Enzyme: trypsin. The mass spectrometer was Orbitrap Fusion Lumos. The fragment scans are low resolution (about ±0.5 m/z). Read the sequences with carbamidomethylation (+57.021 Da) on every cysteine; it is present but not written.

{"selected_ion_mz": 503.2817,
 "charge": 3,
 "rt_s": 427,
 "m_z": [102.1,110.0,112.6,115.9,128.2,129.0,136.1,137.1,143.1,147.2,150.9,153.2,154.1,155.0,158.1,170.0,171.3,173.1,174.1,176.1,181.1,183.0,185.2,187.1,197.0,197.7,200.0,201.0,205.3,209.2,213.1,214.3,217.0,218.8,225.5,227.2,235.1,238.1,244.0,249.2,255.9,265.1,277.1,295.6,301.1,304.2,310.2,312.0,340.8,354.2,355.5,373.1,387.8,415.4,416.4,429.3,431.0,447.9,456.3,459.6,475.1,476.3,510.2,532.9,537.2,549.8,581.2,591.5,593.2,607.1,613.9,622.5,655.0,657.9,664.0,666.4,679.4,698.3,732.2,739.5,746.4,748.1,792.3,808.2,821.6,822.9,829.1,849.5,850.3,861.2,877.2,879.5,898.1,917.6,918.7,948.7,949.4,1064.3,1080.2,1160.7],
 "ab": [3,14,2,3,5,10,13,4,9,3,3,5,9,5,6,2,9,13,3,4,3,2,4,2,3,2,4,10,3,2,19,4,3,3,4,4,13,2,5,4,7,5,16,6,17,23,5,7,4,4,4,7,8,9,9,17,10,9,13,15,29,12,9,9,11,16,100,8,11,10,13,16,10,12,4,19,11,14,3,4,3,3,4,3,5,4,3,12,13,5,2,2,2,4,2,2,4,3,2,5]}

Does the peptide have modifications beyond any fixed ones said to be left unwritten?
The answer is yes: oxidation on M3.

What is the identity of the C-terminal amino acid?
The residue is lysine (K).

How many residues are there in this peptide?
The peptide has 14 residues.

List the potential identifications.
  ISM(+15.99)PDVGLHLKGPK | secure, 99%

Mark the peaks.
mz,ion
147.2,y1 +K
244.0,y2 +P
301.1,y3 +G
429.3,y4 +K
679.4,y6 +HL
849.5,y8 +GL
948.7,y9 +V
1160.7,y11 +PD
581.2,y11²⁺
201.0,b2 +IS
415.4,b8²⁺
129.0,y1-H2O
173.1,a2
475.1,y9²⁺ or b9-H2O²⁺
698.3,y13²⁺ or b7-H2O
110.0,immonium H

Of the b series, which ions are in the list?
b2 and b8.

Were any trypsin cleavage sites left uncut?
1; cleavage was missed after K11.